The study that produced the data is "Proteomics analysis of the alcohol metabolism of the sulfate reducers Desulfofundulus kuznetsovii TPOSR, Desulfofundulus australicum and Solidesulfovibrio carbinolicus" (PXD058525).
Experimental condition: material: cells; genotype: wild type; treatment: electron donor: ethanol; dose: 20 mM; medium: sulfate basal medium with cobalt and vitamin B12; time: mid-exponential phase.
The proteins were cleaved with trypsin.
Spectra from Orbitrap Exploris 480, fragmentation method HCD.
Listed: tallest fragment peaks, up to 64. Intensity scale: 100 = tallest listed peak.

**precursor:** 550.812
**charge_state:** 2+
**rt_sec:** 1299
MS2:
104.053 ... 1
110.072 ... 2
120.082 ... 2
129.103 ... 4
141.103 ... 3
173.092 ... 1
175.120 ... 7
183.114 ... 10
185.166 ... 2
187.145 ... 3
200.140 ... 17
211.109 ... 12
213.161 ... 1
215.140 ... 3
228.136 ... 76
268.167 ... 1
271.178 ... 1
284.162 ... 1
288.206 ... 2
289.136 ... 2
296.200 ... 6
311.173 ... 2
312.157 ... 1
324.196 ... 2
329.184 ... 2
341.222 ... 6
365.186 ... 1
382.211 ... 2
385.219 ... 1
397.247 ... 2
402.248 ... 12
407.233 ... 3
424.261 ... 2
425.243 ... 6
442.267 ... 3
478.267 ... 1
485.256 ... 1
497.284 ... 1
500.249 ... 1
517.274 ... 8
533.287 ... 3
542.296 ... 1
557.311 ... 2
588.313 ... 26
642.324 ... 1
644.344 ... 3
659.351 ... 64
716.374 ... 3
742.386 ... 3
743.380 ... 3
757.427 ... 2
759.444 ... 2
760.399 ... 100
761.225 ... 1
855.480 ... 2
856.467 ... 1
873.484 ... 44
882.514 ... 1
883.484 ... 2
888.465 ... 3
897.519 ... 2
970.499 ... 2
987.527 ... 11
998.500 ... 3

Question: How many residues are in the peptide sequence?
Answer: A total of 10 residues.

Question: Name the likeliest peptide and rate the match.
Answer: LNITAADNLR
Chance of being right: 0.99
Next best: n/a

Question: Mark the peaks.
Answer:
mz,ion
173.092,internal-TA
175.120,y1
187.145,internal-IT-CO
200.140,a2
211.109,b2-NH3
215.140,internal-IT
228.136,b2
271.178,y2-NH3
288.206,y2
311.173,internal-NIT-H2O
324.196,b3-NH3
329.184,internal-NIT
341.222,b3
385.219,y3-NH3
402.248,y3
424.261,b4-H2O
425.243,b4-NH3
442.267,b4
500.249,y4-NH3
517.274,y4
542.296,precursor-NH3++
588.313,y5
642.324,y6-NH3
659.351,y6
742.386,y7-H2O
760.399,y7
855.480,y8-H2O
873.484,y8
970.499,y9-NH3
987.527,y9

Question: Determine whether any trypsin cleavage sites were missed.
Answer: No missed cleavages.